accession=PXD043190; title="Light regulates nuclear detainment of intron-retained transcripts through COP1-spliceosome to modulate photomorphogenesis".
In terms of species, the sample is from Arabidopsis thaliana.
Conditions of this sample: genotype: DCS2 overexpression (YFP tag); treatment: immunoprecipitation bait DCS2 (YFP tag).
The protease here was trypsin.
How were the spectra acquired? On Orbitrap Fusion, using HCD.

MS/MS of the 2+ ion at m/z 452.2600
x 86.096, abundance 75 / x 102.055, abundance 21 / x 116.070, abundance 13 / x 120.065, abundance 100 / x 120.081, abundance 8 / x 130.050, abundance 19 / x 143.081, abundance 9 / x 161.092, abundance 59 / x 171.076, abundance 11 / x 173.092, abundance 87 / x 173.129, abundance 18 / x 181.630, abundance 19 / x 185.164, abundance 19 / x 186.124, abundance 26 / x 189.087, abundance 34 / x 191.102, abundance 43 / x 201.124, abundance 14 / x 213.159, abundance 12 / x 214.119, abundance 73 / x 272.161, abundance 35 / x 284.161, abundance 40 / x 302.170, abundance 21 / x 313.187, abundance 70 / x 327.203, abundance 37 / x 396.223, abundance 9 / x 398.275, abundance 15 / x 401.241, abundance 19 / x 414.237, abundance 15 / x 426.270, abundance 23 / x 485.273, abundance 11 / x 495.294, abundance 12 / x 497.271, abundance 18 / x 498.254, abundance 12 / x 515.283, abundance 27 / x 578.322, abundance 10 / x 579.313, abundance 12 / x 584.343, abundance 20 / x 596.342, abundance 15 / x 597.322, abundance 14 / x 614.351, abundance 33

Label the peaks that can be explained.
y1 +T	120.07
y2 +A	191.10
b2 +TS	189.09
b3 +L	302.17
b4 +V	401.24
b5 +N	515.28
b6 +V	614.35
y1-H2O	102.06
y2-H2O	173.09
y3-H2O	272.16
y5-H2O	485.27
y6-H2O	584.34
b2-H2O	171.08
b3-H2O	284.16
b5-H2O	497.27
b5-NH3	498.25
b6-H2O	596.34
b6-NH3	597.32
a2	161.09
int(SL-CO)	173.13
int(LV-CO)	185.16
int(VN-CO)	186.12
int(SL)	201.12
int(LV)	213.16
int(VN)	214.12
int(VNV)	313.19
int(LVN)	327.20
int(SLVN)	414.24
int(LVNV)	426.27
immonium L/I	86.10

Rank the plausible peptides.
TSLVNVVAT
Confidence: 99%
Alternatives: -

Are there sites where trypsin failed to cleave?
None.

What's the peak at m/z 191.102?
At m/z 191.102: y2, corresponding to the last 2 residues (AT), charge 1+.

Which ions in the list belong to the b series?
b2, b3, b4, b5 and b6.

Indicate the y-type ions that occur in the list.
y1 and y2.